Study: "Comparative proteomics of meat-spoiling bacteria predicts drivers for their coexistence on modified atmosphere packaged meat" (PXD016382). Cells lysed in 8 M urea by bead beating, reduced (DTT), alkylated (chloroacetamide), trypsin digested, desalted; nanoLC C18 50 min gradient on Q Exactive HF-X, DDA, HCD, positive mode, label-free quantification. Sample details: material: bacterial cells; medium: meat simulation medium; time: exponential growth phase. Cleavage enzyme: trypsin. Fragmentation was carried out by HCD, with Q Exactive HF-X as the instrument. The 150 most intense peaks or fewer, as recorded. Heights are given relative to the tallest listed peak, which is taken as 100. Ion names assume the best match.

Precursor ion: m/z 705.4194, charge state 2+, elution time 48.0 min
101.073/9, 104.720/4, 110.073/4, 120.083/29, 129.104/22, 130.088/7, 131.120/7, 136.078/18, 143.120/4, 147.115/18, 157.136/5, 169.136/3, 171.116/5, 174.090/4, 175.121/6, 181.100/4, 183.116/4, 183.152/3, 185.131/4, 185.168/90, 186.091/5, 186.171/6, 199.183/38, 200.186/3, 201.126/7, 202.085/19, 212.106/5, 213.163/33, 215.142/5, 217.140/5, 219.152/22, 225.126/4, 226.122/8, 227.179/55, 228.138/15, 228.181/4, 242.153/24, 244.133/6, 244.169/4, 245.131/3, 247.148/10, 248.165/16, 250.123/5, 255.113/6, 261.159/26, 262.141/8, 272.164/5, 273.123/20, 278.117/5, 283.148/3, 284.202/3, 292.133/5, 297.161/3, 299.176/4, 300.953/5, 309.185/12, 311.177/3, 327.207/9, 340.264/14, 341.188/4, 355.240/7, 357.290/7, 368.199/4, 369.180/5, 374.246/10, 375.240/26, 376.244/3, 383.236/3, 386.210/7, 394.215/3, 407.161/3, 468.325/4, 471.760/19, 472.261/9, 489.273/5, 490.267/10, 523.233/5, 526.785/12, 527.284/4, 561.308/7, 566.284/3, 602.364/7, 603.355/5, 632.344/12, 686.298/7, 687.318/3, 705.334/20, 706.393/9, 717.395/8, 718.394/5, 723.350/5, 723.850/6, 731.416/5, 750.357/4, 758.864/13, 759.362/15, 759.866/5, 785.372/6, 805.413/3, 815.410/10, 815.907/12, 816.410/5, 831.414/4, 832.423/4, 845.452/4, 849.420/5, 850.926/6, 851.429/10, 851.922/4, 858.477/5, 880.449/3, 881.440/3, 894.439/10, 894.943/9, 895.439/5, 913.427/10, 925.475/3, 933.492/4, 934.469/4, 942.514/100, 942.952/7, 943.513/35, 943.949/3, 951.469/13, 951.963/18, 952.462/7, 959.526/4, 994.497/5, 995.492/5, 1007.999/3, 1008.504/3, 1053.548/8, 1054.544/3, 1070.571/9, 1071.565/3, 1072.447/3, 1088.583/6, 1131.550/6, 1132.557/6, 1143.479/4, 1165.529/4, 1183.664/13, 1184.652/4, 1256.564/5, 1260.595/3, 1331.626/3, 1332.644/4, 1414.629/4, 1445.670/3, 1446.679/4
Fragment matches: y1 +R = 175.121, y3 +SI = 375.240, y4 +N[Deamidated] = 490.267, y5 +A = 561.308, y6 +A = 632.344, y7 +V = 731.416, y8 +N = 845.452, y9 +P = 942.514, y9(2+) = 471.760, y10 +Q = 1070.571, y11 +L = 1183.664, b2 +LI = 227.179, b3 +L = 340.264, b4 +Q = 468.325, y4-H2O = 472.261, y10-NH3 = 1053.548, y10-H2O(2+) = 526.785, a2 = 199.183, int VAA = 242.153, int PNV = 311.177, int ILQ = 355.240, imm. Q = 101.073, a2 M+1 = 200.186, b2 M+1 = 228.181, y3 M+1 = 376.244, y10-H2O(2+) M+1 = 527.284, y9 M+1 = 943.513, y10-NH3 M+1 = 1054.544
Leading candidate: LILQPNVAAN[Deamidated]SIR
Confidence in the match: very high, 99%
Alternative assignments: nothing close
Modifications: deamidation on N10 | Chemical formula: C62H108N18O19 | Mass error: +14.5 ppm | Bonds covered: 10 of 12 | Protein match: tRNA (Adenine(22)-N(1))-methyltransferase (trmK, A0A1D2KNF6) | Location: 119-131 | Organism: Brochothrix thermosphacta | Observed mass: 1408.824 Da